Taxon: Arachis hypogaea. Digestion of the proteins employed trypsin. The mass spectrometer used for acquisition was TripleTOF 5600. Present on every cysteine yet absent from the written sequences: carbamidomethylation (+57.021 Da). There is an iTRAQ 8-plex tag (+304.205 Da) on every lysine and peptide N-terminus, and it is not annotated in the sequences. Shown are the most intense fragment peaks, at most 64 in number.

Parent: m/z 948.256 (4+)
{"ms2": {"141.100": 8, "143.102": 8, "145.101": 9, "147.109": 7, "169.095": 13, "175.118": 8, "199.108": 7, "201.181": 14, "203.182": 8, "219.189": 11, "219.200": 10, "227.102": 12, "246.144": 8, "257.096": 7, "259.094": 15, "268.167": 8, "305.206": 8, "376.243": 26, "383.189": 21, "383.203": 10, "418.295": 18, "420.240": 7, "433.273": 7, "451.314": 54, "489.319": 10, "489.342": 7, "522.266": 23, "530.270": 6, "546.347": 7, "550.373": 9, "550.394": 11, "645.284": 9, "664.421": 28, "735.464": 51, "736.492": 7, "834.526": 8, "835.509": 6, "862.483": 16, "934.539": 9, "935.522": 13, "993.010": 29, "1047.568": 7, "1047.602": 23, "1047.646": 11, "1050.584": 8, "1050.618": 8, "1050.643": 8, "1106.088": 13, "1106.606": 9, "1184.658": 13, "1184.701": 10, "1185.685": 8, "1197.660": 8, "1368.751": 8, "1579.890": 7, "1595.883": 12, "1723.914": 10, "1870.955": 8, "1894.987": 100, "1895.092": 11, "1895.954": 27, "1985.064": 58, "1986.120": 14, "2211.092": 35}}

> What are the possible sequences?
AITTGWLHPSINQFNPEPAVDFDTVANVK 99%

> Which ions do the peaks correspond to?
y1 (451.314); y2 (550.394); y3 (664.421); y4 (735.464); y5 (834.526); y7 (1050.618); y8 (1197.660); y12 (1579.890); b1 (376.243); b2 (489.342); b6 (934.539); b7 (1047.602); b8 (1184.658); b10 (1368.751); b12 (1595.883); b13 (1723.914); b13^2 (862.483); b15 (1985.064); b17^2 (1106.088); int PAV (268.167); int PAVD (383.189); int PAVDFD (645.284)

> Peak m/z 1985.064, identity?
The ion b15 gives the peak at m/z 1985.064; it corresponds to the first 15 residues (AITTGWLHPSINQFN), charge 1+.

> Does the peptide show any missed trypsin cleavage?
It has none.